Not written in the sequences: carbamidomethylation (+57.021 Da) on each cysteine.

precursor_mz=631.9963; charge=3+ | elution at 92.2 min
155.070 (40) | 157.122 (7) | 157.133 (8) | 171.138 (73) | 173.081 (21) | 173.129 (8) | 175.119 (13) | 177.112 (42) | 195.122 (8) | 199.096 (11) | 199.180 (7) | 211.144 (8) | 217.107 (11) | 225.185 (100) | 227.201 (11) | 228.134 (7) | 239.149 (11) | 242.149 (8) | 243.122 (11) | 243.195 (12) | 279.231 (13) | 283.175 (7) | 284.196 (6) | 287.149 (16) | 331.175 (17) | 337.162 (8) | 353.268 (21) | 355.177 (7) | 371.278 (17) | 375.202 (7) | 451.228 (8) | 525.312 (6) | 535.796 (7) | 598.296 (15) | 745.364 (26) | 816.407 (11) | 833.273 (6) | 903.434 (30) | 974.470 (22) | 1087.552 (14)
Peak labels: 903.434 [y7] | 745.364 [y5] | 974.470 [y8] | 598.296 [y4] | 1087.552 [y9] | 175.119 [y1] | 816.407 [y6] | 242.149 [internal AVA] | 451.228 [y3] | 284.196 [internal VAI]
Candidate: TSTYAVAIIASAFFFER (confidence 99%)
Theoretical neutral mass: 1892.9672 Da
Precursor neutral mass: 1892.967 Da
Residues the ladder does not order: T1-I8, F15-E16

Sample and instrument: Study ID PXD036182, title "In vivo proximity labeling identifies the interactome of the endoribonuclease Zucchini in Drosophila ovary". Organism: Drosophila melanogaster. Sample details: material: ovary; genotype: transgenic Zucchini-TurboID; treatment: bait: Zucchini-TurboID; extract: streptavidin-enriched biotinylated peptides. Proteins were digested with trypsin. Note that the data were acquired on Orbitrap Eclipse with HCD fragmentation.